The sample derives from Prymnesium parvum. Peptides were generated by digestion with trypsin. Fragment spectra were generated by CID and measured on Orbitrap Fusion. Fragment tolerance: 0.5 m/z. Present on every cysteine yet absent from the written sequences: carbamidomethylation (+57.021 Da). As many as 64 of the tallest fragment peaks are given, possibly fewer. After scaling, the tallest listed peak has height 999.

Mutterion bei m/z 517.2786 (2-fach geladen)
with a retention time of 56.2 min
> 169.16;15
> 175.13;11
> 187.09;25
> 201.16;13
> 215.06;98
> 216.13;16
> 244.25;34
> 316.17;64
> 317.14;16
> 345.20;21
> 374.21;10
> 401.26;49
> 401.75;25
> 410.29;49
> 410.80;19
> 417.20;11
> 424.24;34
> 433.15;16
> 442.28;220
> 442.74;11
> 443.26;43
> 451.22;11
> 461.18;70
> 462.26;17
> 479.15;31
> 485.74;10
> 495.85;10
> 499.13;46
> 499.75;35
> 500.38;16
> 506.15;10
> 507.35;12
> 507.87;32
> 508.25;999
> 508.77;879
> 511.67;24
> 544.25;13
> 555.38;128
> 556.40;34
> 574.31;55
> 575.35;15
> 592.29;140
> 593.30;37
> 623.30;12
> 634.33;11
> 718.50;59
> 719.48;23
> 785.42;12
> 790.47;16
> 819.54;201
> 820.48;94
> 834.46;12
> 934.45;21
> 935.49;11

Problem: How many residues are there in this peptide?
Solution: Its length is 9 residues.

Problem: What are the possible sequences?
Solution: VDTYIPTPK - very strong, 99%

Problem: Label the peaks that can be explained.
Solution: y2+ (244.25), y3+ (345.20), y4+ (442.28), y5+ (555.38), y6+ (718.50), y7+ (819.54), y7++ (410.29), y8+ (934.45), b2+ (215.06), b3+ (316.17), b4+ (479.15), b5+ (592.29), y4-H2O+ (424.24), b4-H2O+ (461.18), b5-H2O+ (574.31), a2+ (187.09), precursor-H2O++ (508.25), b4-H2O+ iso1 (462.26), y5+ iso1 (556.40), b5-H2O+ iso1 (575.35), b5+ iso1 (593.30), y6+ iso1 (719.48), y7+ iso1 (820.48), y8+ iso1 (935.49)

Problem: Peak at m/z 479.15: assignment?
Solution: m/z 479.15, ion b4+, the first 4 residues (VDTY), charge 1+.

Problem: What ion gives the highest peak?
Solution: m/z 508.25 is identified as precursor-H2O++, representing the whole peptide after loss of water.

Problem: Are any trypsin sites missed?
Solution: Missed sites: 0.